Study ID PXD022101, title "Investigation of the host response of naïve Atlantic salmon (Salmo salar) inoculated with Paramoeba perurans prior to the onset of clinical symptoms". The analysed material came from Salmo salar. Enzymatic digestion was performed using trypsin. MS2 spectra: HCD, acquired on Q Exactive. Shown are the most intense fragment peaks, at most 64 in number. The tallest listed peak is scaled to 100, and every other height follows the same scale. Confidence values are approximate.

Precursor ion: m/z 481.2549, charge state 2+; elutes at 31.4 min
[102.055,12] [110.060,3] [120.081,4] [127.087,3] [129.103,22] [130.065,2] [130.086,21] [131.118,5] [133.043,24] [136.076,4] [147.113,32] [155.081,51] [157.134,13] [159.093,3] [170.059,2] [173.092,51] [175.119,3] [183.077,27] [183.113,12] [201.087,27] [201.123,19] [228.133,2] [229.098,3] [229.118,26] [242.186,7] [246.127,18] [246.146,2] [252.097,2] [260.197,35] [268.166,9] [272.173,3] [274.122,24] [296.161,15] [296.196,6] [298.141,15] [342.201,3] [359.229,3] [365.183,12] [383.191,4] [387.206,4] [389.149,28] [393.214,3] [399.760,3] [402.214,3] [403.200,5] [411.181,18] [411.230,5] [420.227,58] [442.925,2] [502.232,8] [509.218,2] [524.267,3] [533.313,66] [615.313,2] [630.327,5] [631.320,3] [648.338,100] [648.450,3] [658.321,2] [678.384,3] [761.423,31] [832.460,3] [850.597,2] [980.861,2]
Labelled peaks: y1 = 147.113, y2 = 260.197, y3 = 420.227, y4 = 533.313, y5 = 648.338, y6 = 761.423, y7 = 832.460, b2 = 201.087, y1-H2O = 129.103, y1-NH3 = 130.086, y2-H2O = 242.186, y3-H2O = 402.214, y3-NH3 = 403.200, y5-H2O = 630.327, b2-H2O = 183.077, b3-H2O = 296.161, b5-H2O = 524.267, a1 = 102.055, a2 = 173.092, int. LD-CO = 201.123, int. LD = 229.118, int. LC(cam)-CO = 246.127, int. LC(cam) = 274.122, int. LDL = 342.201, int. LC(cam)L = 387.206, int. DLC(cam) = 389.149, int. LDLC(cam) = 502.232, C(cam) immonium = 133.043
Sequence: EALDLC(cam)LK, almost certain, 99%
PTMs: carbamidomethylation on C6; Chemical formula: C41H72N10O14S; Intensity explained: 75%; Backbone bonds with an ion: 7 of 7; From protein: Inter-alpha-trypsin inhibitor heavy chain H3 isoform X1 (LOC106583443, A0A1S3P657); Location: 558-565; Taxon: Salmo salar; Precursor neutral mass: 960.495 Da